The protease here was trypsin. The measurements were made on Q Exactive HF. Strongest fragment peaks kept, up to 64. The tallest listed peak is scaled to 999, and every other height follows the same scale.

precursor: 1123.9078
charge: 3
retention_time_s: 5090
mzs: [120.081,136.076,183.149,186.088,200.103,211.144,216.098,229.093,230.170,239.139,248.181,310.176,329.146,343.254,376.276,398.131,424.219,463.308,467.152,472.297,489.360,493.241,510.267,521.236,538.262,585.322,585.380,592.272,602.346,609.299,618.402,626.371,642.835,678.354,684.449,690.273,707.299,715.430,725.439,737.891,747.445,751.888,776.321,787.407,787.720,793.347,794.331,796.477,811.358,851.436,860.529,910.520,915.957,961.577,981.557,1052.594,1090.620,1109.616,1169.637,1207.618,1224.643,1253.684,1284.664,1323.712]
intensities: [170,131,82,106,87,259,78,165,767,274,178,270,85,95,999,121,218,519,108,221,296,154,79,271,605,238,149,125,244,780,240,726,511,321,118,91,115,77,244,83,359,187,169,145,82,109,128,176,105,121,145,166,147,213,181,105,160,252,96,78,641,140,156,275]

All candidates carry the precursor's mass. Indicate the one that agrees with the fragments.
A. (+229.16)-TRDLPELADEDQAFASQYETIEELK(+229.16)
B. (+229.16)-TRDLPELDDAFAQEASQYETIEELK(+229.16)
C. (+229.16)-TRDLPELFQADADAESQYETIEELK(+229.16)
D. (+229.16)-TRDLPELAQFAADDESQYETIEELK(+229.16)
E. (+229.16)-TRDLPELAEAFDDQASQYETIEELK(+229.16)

Which one? B, (+229.16)-TRDLPELDDAFAQEASQYETIEELK(+229.16). b and y ion matches: 11 for A, 19 for B, 11 for C, 10 for D and 11 for E.

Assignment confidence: very strong
Assignments:
376.28  y1
230.17  whole tag
642.84  b9^2+
747.45  y4
678.35  b10^2+
489.36  y2
602.35  b3
618.40  y3
585.32  b8^2+
961.58  y6
751.89  b11^2+
120.08  imm F
1090.62  y7
1284.66  b9
915.96  b14^2+
860.53  y5
787.41  b12^2+
1253.68  y8
136.08  imm Y
851.44  b13^2+
1169.64  b8
329.15  internal-AQE
715.43  b4